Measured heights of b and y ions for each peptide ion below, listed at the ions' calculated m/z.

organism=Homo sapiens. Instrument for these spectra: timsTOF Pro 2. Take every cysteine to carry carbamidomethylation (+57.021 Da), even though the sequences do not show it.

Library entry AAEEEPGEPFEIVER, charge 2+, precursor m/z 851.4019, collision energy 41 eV
{272.124, 88} <b3>
{401.167, 9} <b4>
{530.209, 10} <b5>
{813.326, 40} <b8>
{889.478, 100} <y7>
{1018.520, 47} <y8>
{1172.595, 43} <y10>
{1301.637, 26} <y11>

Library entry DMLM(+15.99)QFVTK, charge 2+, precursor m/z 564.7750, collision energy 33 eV
{247.075, 57} <b2>
{248.160, 67} <y2>
{360.159, 47} <b3>
{494.297, 48} <y4>
{507.194, 49} <b4>
{622.356, 100} <y5>
{769.391, 64} <y6>
{782.321, 36} <b6>
{882.475, 98} <y7>
{1013.516, 22} <y8>

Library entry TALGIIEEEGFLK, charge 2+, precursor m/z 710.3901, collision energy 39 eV
{343.198, 51} <b4>
{407.265, 51} <y3>
{456.282, 23} <b5>
{464.287, 15} <y4>
{569.366, 38} <b6>
{593.329, 33} <y5>
{722.372, 45} <y6>
{827.451, 23} <b8>
{851.415, 97} <y7>
{964.499, 100} <y8>
{1013.515, 51} <b10>
{1077.583, 72} <y9>
{1134.604, 59} <y10>
{1247.688, 55} <y11>
{1318.725, 19} <y12>

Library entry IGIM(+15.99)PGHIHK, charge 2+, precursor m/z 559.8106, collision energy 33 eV
{284.197, 29} <b3>
{397.256, 51} <y3>
{431.232, 88} <b4>
{534.315, 52} <y4>
{591.336, 29} <y5>
{688.389, 100} <y6>
{722.365, 25} <b7>
{835.424, 24} <y7>
{835.449, 22} <b8>
{948.508, 29} <y8>
{1005.530, 43} <y9>